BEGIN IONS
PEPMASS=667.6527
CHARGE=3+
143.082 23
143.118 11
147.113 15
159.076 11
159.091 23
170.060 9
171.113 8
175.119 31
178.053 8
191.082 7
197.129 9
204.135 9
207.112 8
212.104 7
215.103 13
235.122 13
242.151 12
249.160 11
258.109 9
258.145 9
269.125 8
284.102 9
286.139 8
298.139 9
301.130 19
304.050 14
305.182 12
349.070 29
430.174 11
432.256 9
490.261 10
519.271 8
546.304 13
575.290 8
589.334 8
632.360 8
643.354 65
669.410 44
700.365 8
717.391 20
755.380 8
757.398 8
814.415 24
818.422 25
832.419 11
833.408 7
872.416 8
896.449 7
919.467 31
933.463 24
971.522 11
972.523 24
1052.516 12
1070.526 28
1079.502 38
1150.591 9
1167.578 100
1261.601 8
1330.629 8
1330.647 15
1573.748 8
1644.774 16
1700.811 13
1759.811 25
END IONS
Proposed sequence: AAVDAGWYPHTN(deam)QVGQTGK
Estimated probability: 98%
Modifications: deamidation on N12 | Theoretical neutral mass: 1999.9388 Da | Matched intensity: 42% | Backbone bonds with an ion: 15 of 18 | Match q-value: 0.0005 | From protein: Acryloyl-CoA reductase electron transfer subunit beta (acrA, A0ABY3ZAH2) | Residues: 235-253 | Measured neutral mass: 1999.936 Da | Order not shown by the fragments: G6-W7, G15-Q16
Fragment ions:
| m/z | ion |
|---|---|
| 147.113 | y1 +K |
| 204.135 | y2 +G |
| 305.182 | y3 +T |
| 490.261 | y5 +GQ |
| 589.334 | y6 +V |
| 717.391 | y7 +Q |
| 832.419 | y8 +N(deam) |
| 933.463 | y9 +T |
| 1070.526 | y10 +H |
| 1167.578 | y11 +P |
| 1330.647 | y12 +Y |
| 1573.748 | y14 +GW |
| 1644.774 | y15 +A |
| 1759.811 | y16 +D |
| 143.082 | b2 +AA |
| 242.151 | b3 +V |
| 700.365 | y7-NH3 |
| 814.415 | y8-H2O |
| 1052.516 | y10-H2O |
| 575.290 | y11-H2O++ |
| 286.139 | AVD internal |
| 430.174 | DAGW internal |
| 159.091 | imm(W) |

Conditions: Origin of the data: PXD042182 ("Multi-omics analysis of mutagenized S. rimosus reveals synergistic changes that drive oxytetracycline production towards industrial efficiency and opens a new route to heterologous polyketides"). Biological source: Streptomyces rimosus subsp. rimosus. Recorded for this sample: material: cells. The digest was prepared with trypsin. Instrument used: Q Exactive HF. Peaks come from MaxQuant's processed lists, in which most multiply charged fragments are given as 1+.